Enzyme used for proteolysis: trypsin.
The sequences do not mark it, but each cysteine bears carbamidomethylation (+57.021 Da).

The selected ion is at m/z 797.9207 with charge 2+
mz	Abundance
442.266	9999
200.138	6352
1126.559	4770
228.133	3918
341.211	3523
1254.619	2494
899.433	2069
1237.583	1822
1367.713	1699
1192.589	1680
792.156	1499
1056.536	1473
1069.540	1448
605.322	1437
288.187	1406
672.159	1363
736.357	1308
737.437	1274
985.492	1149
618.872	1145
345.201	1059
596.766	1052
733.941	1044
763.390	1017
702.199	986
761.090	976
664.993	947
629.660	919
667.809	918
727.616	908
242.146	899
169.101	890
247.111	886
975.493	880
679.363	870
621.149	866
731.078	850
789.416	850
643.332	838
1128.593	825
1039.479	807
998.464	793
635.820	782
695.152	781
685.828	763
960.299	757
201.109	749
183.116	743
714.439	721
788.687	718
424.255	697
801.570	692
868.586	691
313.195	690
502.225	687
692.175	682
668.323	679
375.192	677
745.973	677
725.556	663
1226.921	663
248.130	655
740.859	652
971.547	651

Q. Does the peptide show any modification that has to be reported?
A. No, none to report.

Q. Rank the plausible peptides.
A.
  NLLQGGIYMYPPTK (0.99)

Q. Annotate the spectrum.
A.
  442.266 y4
  899.433 y7
  1069.540 y9
  1126.559 y10
  1254.619 y11
  1367.713 y12
  228.133 b2
  424.255 y4-H2O
  1237.583 y11-NH3
  200.138 a2